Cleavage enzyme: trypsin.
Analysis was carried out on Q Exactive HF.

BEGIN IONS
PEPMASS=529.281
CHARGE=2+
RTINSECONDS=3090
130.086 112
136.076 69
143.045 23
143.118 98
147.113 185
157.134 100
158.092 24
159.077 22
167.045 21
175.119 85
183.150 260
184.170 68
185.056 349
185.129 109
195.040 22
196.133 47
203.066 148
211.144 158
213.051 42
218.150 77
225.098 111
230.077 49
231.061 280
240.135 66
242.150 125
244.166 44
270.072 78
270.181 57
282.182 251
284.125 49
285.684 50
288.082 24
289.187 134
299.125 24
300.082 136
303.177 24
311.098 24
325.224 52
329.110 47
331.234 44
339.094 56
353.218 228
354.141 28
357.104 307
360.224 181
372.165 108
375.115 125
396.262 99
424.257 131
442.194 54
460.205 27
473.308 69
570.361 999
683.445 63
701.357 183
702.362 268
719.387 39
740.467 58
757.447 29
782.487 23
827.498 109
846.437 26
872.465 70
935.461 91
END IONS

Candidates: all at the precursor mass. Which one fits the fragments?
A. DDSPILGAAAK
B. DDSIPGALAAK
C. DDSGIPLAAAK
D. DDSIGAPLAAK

It's C: DDSGIPLAAAK. Matched b and y ions by option: 7 for A, 7 for B, 12 for C and 8 for D.

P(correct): 99%
Peaks accounted for:
* 147.113 = y1
* 218.150 = y2
* 289.187 = y3
* 360.224 = y4
* 473.308 = y5
* 570.361 = y6
* 285.684 = y6(2+)
* 683.445 = y7
* 740.467 = y8
* 827.498 = y9
* 231.061 = b2
* 375.115 = b4
* 130.086 = y1-NH3
* 213.051 = b2-H2O
* 300.082 = b3-H2O
* 357.104 = b4-H2O
* 203.066 = a2
* 157.134 = int(LA-CO)
* 183.150 = int(IP-CO)
* 185.129 = int(LA)
* 211.144 = int(IP)
* 282.182 = int(PLA)
* 353.218 = int(PLAA)
* 424.257 = int(PLAAA)